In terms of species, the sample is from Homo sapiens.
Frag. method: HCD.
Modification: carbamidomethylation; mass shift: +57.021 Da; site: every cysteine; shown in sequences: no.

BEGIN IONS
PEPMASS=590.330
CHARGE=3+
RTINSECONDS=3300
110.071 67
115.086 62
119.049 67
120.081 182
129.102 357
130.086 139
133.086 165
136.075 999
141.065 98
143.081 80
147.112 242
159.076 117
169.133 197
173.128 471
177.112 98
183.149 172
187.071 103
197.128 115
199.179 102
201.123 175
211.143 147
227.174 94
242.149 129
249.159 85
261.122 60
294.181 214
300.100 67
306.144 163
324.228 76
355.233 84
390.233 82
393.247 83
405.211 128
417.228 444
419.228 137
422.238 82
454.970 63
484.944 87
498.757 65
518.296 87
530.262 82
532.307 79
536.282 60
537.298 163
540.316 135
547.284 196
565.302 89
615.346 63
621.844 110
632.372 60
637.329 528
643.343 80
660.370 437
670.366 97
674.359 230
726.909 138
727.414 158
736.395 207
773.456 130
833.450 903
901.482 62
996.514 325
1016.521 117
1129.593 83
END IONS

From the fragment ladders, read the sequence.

The precursor ion at m/z 590.330 carries charge 3+, so its neutral mass is 1767.968 Da.

y ladder as read from the C-terminus, with water plus a proton (19.018) as the base:
y1 147.112: +128.094 = K
y3 422.238: +275.126 = a gap, perhaps F + Q, or K + M(+15.99)
y4 536.282: +114.044 = N
y5 637.329: +101.047 = T
y6 736.395: +99.066 = V
y7 833.450: +97.055 = P
y8 996.514: +163.064 = Y
From the end of the y ladder to the whole peptide (MH+): 772.46 = a stretch of undetermined residues

Start at 1.007 (a proton) and follow the b series from the N-terminus:
b2 143.081: +142.074 = perhaps A + A
b3 306.144: +163.063 = Y
b4 419.228: +113.084 = L/I
b5 547.284: +128.056 = Q
b6 660.370: +113.086 = L/I
b7 773.456: +113.086 = L/I

The steps fix [142.074 Da]YLQLLYPVTN[275.126 Da]K, where a mass stands for residues that they leave open. Each L may be isoleucine.

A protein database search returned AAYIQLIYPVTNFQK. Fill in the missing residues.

Gap 142.074 -> AA (142.074)
Gap 275.126 -> FQ (275.127)
Total: 1767.956 Da calculated, 1767.968 Da from the precursor.

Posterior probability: 0.85
Explained peaks:
- y1, 147.11
- y3, 422.24
- y4, 536.28
- y5, 637.33
- y6, 736.40
- y7, 833.45
- y7++, 417.23
- y8, 996.51
- y8++, 498.76
- b2, 143.08
- b3, 306.14
- b4, 419.23
- b5, 547.28
- b6, 660.37
- b7, 773.46
- y1-H2O, 129.10
- y1-NH3, 130.09
- y3-NH3, 405.21
- b5-NH3, 530.26
- b6-NH3, 643.34
- a2, 115.09
- a6, 632.37
- PV-CO internal, 169.13
- VT-CO internal, 173.13
- PV internal, 197.13
- LI-CO internal, 199.18
- VT internal, 201.12
- LI internal, 227.17
- IQ internal, 242.15
- YP internal, 261.12
- IQL internal, 355.23
- YIQL internal, 518.30
- imm(F), 120.08
- imm(Y), 136.08